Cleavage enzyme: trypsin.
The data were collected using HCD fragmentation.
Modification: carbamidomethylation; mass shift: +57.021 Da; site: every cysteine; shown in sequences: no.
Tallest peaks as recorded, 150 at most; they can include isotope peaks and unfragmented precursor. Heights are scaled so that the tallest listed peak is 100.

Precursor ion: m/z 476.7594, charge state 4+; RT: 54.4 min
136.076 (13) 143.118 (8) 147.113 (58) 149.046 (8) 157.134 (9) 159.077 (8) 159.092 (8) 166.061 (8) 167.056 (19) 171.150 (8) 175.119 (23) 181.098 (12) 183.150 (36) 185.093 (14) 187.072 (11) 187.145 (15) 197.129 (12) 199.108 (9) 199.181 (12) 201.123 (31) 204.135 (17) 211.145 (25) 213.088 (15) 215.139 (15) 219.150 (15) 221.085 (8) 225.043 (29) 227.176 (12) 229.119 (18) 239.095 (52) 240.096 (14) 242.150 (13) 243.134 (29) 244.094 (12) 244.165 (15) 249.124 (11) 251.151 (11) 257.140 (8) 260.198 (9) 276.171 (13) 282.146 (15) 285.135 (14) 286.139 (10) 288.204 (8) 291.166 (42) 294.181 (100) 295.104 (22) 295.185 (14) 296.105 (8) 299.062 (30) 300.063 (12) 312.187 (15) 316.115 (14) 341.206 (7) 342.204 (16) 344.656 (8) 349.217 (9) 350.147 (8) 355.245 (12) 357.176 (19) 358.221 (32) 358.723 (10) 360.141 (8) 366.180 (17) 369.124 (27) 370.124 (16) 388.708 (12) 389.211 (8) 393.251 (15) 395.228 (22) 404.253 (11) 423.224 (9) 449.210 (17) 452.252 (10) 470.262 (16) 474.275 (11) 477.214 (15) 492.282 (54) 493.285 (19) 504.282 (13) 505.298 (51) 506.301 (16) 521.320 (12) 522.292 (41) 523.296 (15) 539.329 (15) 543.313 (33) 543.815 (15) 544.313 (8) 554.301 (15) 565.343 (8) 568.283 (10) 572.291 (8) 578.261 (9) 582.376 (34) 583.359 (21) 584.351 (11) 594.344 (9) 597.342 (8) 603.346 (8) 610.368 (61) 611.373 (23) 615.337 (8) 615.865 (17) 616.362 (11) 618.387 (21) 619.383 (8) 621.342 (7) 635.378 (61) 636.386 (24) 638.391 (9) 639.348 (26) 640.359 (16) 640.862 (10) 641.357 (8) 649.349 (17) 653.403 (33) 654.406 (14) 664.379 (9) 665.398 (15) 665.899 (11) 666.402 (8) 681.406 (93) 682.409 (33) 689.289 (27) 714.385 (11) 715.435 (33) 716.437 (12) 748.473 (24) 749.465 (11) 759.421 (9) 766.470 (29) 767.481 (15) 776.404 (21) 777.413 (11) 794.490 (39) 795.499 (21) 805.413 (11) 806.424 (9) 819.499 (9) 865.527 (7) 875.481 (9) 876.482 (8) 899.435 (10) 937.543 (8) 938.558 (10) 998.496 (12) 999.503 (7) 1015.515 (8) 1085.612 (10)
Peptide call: LQDIHPDPLVHFPTFK, 0.99
PTMs: none
Molecular formula: C91H134N22O23
Precursor error: +4.9 ppm
Explained intensity: 22%
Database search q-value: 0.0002
Measured neutral mass: 1903.008 Da
Order not fixed by the main ion series: L1-Q2, P6-D7, P8-L9
Ions assigned:
147.11 y1+
242.15 b2+
276.17 y2-H2O+
294.18 y2+
295.19 y2+ iso1
350.15 int. HPD
357.18 b3+
366.18 int. DIH
388.71 y6++
389.21 y6++ iso1
395.23 y3+
423.22 int. PDPL
452.25 b4-H2O+
470.26 b4+
474.28 y4-H2O+
492.28 y4+
493.29 y4+ iso1
543.31 y9++
543.82 y9++ iso1
544.31 y9++ iso2
594.34 int. PLVHF
621.34 y5-H2O+
639.35 y5+
649.35 y11++
776.40 y6+
777.41 y6+ iso1
875.48 y7+
876.48 y7+ iso1
899.44 b8-NH3+
1085.61 y9+
Looks chimeric with: VVRPSAALLEVFK, 3+, precursor 476.96. Ions: b3+ 355.25, y3+ 393.25, y4+ 522.29, b5+ 539.33, b6+ 610.37, y5+ 635.38, b7+ 681.41, b8+ 794.49, y7+ 819.50